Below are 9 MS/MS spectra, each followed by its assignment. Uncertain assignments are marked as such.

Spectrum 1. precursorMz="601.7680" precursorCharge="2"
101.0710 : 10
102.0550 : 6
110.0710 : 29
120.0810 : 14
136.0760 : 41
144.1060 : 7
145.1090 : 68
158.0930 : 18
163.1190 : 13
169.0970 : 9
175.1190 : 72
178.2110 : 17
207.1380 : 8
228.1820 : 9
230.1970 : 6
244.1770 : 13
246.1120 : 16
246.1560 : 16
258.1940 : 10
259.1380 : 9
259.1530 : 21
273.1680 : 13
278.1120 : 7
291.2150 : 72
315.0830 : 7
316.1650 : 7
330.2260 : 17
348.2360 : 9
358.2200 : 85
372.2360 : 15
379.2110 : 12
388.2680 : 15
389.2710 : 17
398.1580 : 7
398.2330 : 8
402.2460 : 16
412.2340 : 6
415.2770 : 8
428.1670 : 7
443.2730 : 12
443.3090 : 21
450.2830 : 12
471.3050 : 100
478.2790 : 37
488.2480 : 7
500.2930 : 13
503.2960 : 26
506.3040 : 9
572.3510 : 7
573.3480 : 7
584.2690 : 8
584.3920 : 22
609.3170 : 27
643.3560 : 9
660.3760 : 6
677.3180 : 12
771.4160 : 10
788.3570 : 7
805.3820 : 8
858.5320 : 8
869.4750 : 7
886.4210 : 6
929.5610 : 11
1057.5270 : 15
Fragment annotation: none made
Likeliest peptide: not identified

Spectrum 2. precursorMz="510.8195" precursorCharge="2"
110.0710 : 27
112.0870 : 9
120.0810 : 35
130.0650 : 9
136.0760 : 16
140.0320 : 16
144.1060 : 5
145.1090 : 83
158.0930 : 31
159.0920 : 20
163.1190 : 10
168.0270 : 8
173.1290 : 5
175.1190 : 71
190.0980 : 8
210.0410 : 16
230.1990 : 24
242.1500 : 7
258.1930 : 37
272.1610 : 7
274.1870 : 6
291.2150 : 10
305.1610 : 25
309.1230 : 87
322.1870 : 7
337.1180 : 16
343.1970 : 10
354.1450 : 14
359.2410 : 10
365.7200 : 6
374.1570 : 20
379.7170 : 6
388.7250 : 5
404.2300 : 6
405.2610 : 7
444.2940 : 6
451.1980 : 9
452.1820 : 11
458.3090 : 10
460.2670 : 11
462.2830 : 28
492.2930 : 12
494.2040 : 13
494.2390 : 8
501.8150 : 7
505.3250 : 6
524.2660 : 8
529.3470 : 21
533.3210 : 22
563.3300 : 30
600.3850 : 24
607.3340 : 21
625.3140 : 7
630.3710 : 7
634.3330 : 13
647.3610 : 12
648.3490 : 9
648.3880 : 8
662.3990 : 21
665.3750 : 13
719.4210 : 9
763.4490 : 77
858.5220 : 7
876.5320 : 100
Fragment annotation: 175.1190 y1, 492.2930 y4, 563.3300 y5, 662.3990 y6, 359.2410 b2, 458.3090 b3, 529.3470 b4, 158.0930 y1-NH3, 501.8150 p-H2O^2, 112.0870 R-NH3 immonium, 120.0810 F immonium, 145.1090 cleaved tag
Likeliest peptide: (itraq4)-TIVAFGLR
Confidence in the match: unlikely
Alternatives: (itraq4)-ITVAFGLR (unlikely)
Two adjacent residues could be the other way round.

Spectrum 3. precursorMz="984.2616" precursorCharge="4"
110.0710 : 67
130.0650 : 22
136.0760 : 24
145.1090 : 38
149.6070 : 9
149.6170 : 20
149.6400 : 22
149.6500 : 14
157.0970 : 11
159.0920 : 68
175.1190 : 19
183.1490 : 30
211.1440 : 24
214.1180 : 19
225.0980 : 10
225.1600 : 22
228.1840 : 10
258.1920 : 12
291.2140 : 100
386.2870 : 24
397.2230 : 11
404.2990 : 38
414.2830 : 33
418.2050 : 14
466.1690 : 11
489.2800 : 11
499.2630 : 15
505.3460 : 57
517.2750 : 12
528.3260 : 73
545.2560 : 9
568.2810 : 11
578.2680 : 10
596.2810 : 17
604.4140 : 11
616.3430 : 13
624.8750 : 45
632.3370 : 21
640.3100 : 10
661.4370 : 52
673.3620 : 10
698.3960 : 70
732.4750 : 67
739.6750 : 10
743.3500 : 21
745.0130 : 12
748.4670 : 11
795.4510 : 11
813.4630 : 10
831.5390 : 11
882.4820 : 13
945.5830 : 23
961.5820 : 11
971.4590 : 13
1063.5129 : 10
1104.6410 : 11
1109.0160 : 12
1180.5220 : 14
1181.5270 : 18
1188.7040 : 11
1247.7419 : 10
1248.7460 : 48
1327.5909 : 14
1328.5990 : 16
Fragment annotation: none made
Likeliest peptide: no reliable match

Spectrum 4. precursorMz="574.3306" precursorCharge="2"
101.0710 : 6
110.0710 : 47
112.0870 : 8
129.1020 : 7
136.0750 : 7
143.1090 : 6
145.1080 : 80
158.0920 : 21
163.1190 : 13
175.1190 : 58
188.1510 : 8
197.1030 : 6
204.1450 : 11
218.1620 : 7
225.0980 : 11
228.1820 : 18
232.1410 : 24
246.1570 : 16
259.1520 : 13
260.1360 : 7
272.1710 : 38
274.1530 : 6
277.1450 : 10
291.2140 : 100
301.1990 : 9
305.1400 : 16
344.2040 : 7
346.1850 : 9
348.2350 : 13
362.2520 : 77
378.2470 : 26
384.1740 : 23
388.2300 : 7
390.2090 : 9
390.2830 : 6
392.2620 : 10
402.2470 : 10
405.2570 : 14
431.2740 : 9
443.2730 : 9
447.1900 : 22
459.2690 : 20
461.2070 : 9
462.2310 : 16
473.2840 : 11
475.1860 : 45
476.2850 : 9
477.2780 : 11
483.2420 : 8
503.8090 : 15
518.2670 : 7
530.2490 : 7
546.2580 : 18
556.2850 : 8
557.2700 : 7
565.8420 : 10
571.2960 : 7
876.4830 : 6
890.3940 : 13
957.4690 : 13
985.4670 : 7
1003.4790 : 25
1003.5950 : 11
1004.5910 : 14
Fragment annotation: 175.1190 y1, 402.2470 y3, 459.2690 b4, 158.0920 y1-NH3, 188.1510 a1, 431.2740 a4, 101.0710 Q immonium, 112.0870 R-NH3 immonium, 145.1080 cleaved tag
Likeliest peptide: (itraq4)-AGSVSVTVQR
Confidence in the match: possible
Alternatives: (itraq4)-ELRVQMAR selected as M+1 (unlikely)
Another sequence also explains some of the peaks.

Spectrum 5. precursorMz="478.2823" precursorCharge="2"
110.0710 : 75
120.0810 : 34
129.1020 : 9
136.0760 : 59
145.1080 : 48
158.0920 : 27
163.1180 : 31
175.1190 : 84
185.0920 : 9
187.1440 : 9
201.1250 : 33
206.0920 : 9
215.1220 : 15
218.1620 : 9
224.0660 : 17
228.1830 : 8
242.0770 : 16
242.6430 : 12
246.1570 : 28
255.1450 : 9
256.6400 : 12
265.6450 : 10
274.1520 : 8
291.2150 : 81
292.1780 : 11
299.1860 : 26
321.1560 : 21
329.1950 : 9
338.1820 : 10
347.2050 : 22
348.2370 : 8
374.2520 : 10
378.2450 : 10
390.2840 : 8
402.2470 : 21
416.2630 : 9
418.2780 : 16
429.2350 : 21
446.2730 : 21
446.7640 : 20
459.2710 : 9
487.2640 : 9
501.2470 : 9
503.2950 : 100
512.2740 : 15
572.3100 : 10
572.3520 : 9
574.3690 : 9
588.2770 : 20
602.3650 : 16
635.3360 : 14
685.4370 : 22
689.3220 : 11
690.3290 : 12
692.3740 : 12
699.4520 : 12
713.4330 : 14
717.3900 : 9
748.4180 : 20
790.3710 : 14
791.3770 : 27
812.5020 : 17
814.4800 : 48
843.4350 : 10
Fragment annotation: none made
Likeliest peptide: not identified

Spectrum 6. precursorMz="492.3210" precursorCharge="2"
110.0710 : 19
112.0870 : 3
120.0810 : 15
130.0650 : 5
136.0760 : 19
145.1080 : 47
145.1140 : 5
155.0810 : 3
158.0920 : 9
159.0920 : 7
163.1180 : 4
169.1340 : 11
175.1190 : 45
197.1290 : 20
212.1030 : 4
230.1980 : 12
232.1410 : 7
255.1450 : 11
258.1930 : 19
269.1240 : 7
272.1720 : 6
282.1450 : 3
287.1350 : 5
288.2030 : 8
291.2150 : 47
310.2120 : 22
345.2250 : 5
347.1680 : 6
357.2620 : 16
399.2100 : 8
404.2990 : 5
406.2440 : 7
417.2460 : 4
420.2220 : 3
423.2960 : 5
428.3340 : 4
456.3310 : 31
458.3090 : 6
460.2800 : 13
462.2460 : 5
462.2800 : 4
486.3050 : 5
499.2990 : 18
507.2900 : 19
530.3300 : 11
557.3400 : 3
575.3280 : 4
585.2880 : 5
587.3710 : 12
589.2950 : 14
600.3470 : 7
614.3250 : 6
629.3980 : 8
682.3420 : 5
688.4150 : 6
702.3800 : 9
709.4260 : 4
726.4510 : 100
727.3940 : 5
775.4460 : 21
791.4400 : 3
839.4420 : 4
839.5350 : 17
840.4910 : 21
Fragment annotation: 175.1190 y1, 417.2460 y3, 530.3300 y4, 629.3980 y5, 726.4510 y6, 258.1930 b1, 158.0920 y1-NH3, 287.1350 y2-NH3, 709.4260 y6-NH3, 230.1980 a1, 310.2120 internal PVI, 423.2960 internal PVII, 112.0870 R-NH3 immonium, 145.1080 cleaved tag
Likeliest peptide: (itraq4)-IPVIIER
Confidence in the match: probable
Alternatives: n/a
Modified residues: an iTRAQ 4-plex tag on the N-terminus
Calculated mass: 982.6297 Da
Explained intensity: 37%

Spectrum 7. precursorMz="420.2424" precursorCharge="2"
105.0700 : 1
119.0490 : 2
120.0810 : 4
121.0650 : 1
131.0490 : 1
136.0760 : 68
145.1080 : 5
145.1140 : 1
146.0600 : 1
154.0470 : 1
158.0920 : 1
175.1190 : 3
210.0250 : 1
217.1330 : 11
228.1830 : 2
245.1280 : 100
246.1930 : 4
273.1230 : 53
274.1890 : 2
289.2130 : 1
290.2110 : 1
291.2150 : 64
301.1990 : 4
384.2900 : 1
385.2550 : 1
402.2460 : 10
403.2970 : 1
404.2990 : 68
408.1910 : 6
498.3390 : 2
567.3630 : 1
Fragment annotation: none made
Likeliest peptide: unknown

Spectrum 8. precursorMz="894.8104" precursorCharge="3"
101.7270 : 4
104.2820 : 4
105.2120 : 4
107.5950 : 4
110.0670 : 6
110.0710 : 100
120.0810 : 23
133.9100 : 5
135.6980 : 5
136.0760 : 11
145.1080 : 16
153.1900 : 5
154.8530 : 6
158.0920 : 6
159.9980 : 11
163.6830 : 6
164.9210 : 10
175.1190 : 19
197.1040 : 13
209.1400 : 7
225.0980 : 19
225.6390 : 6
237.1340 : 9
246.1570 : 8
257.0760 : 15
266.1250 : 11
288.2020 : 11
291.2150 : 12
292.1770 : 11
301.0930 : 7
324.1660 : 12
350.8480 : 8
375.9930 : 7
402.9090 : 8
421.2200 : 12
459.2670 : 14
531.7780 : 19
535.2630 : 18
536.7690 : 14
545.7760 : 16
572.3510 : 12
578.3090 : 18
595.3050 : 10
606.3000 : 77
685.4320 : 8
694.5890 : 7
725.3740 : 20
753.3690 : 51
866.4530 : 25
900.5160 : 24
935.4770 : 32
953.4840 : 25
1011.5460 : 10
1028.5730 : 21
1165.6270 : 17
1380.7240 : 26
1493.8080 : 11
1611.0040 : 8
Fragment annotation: none made
Likeliest peptide: no reliable match

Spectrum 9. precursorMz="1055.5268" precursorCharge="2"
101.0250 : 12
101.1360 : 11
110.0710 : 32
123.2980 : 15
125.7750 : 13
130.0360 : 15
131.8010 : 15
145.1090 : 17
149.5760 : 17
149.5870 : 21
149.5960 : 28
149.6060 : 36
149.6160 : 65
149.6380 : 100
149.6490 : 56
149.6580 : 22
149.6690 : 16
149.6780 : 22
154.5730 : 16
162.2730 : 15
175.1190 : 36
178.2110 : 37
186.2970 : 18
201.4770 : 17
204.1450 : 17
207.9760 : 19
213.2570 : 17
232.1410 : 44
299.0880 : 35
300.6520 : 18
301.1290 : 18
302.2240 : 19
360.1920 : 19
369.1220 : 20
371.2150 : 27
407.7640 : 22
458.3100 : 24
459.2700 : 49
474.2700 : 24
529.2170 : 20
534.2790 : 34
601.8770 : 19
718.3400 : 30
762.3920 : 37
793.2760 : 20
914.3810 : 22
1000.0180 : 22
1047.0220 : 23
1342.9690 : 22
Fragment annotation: none made
Likeliest peptide: none found

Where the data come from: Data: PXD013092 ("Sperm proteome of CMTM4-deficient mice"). The biological source of the sample is Mus musculus. Sample details: material: sperm; itraq mix: Cmtm4 knockout and wild type. Cleavage enzyme: trypsin. Instrument = Q Exactive.